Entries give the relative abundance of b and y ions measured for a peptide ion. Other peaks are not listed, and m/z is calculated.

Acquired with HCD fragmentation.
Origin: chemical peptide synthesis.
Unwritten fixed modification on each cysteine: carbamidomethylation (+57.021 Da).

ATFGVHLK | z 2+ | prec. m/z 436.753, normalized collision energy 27
[
147.113 / 7 <y1>
173.092 / 38 <b2>
248.666 / 1 <y4++>
260.197 / 8 <y2>
277.176 / 1 <y5++>
320.160 / 1 <b3>
350.711 / 48 <y6++>
377.182 / 2 <b4>
397.256 / 13 <y3>
401.235 / 22 <y7++>
476.250 / 1 <b5>
496.324 / 7 <y4>
553.346 / 71 <y5>
613.309 / 3 <b6>
700.414 / 100 <y6>
726.393 / 2 <b7>
801.462 / 9 <y7>
]

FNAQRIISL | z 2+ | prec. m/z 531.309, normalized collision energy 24
[
132.102 / 14 <y1>
219.134 / 96 <y2>
262.119 / 37 <b2>
309.161 / 2 <b5++>
332.218 / 9 <y3>
333.156 / 9 <b3>
365.703 / 18 <b6++>
400.753 / 2 <y7++>
422.245 / 16 <b7++>
445.302 / 1 <y4>
461.214 / 2 <b4>
601.403 / 11 <y5>
617.315 / 7 <b5>
729.462 / 19 <y6>
730.399 / 32 <b6>
800.499 / 62 <y7>
843.484 / 100 <b7>
914.542 / 15 <y8>
930.516 / 12 <b8>
]

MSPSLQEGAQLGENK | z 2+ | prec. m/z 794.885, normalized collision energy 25
[
147.113 / 1 <y1>
219.080 / 2 <b2>
261.156 / 3 <y2>
390.198 / 1 <y3>
403.165 / 1 <b4>
447.220 / 6 <y4>
516.249 / 3 <b5>
537.265 / 1 <y10++>
560.304 / 4 <y5>
593.807 / 1 <y11++>
637.323 / 1 <y12++>
644.307 / 2 <b6>
685.849 / 100 <y13++>
688.362 / 3 <y6>
729.365 / 8 <y14++>
759.400 / 2 <y7>
773.350 / 2 <b7>
816.421 / 10 <y8>
901.408 / 1 <b9>
945.464 / 9 <y9>
1029.467 / 1 <b10>
1073.522 / 10 <y10>
1142.551 / 2 <b11>
1186.606 / 4 <y11>
1273.638 / 3 <y12>
1328.615 / 1 <b13>
1370.691 / 4 <y13>
1457.723 / 1 <y14>
]

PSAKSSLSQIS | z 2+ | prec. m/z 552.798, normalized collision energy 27
[
106.050 / 4 <y1>
185.092 / 4 <b2>
219.134 / 26 <y2>
256.129 / 3 <b3>
336.190 / 1 <b7++>
347.193 / 3 <y3>
379.706 / 2 <b8++>
384.224 / 7 <b4>
434.225 / 2 <y4>
443.735 / 82 <b9++>
471.256 / 3 <b5>
500.277 / 35 <b10++>
558.288 / 3 <b6>
671.372 / 15 <b7>
758.404 / 13 <b8>
849.468 / 1 <y8>
886.463 / 100 <b9>
920.505 / 4 <y9>
999.547 / 2 <b10>
1007.537 / 6 <y10>
]

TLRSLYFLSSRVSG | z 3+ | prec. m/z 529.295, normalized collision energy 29
[
163.071 / 3 <y2>
215.139 / 3 <b2>
262.140 / 1 <y3>
286.182 / 1 <b5++>
296.656 / 3 <y6++>
353.198 / 4 <y7++>
367.713 / 2 <b6++>
371.240 / 2 <b3>
418.241 / 5 <y4>
441.248 / 3 <b7++>
458.272 / 2 <b4>
505.273 / 19 <y5>
571.356 / 15 <b5>
592.305 / 100 <y6>
662.872 / 5 <b11++>
686.373 / 3 <y12++>
705.389 / 38 <y7>
712.406 / 3 <b12++>
734.420 / 45 <b6>
852.457 / 13 <y8>
881.488 / 48 <b7>
994.572 / 3 <b8>
]

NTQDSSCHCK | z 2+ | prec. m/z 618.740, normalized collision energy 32
[
147.113 / 19 <y1>
216.098 / 32 <b2>
307.143 / 37 <y2>
344.156 / 3 <b3>
346.136 / 9 <y5++>
389.652 / 2 <y6++>
444.202 / 22 <y3>
447.166 / 2 <y7++>
459.183 / 5 <b4>
511.195 / 16 <y8++>
561.719 / 31 <y9++>
604.233 / 14 <y4>
691.265 / 23 <y5>
778.297 / 57 <y6>
893.324 / 100 <y7>
930.337 / 3 <b8>
1021.383 / 39 <y8>
]

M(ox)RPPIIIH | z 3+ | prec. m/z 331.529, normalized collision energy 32
[
152.576 / 5 <b2++>
156.077 / 100 <y1>
201.102 / 2 <b3++>
249.628 / 1 <b4++>
269.161 / 21 <y2>
296.694 / 1 <y5++>
304.144 / 26 <b2>
382.245 / 11 <y3>
401.197 / 18 <b3>
495.329 / 2 <y4>
592.382 / 2 <y5>
611.333 / 1 <b5>
]

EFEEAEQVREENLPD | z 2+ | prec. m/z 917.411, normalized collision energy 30
[
231.098 / 100 <y2>
277.118 / 7 <b2>
344.182 / 6 <y3>
406.161 / 5 <b3>
535.203 / 2 <b4>
606.241 / 3 <b5>
688.802 / 1 <b11++>
735.283 / 2 <b6>
745.823 / 2 <b12++>
802.365 / 1 <b13++>
863.342 / 1 <b7>
872.411 / 10 <y7>
962.410 / 2 <b8>
971.479 / 6 <y8>
1099.538 / 4 <y9>
1118.511 / 2 <b9>
1228.580 / 6 <y10>
1247.554 / 2 <b10>
1299.618 / 5 <y11>
1376.596 / 3 <b11>
1428.660 / 2 <y12>
1490.639 / 7 <b12>
1557.703 / 3 <y13>
1603.724 / 13 <b13>
]

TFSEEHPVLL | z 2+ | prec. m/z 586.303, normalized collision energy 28
[
132.102 / 27 <y1>
245.186 / 26 <y2>
249.123 / 34 <b2>
441.307 / 10 <y4>
464.214 / 6 <b8++>
520.756 / 13 <b9++>
707.409 / 5 <y6>
731.299 / 9 <b6>
836.451 / 9 <y7>
923.483 / 100 <y8>
927.421 / 29 <b8>
1040.505 / 20 <b9>
]

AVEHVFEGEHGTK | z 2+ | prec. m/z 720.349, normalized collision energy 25
[
147.113 / 3 <y1>
171.113 / 13 <b2>
248.160 / 7 <y2>
300.155 / 4 <b3>
305.182 / 15 <y3>
437.214 / 42 <b4>
442.241 / 20 <y4>
536.283 / 67 <b5>
568.262 / 3 <b10++>
570.775 / 86 <y10++>
571.283 / 21 <y5>
596.773 / 7 <b11++>
628.305 / 28 <y6>
635.297 / 73 <y11++>
647.297 / 25 <b12++>
683.351 / 12 <b6>
684.831 / 9 <y12++>
757.348 / 21 <y7>
812.394 / 18 <b7>
869.415 / 2 <b8>
904.416 / 100 <y8>
998.458 / 15 <b9>
1003.484 / 44 <y9>
1135.517 / 8 <b10>
1140.543 / 17 <y10>
1192.538 / 3 <b11>
1269.586 / 9 <y11>
1293.586 / 2 <b12>
]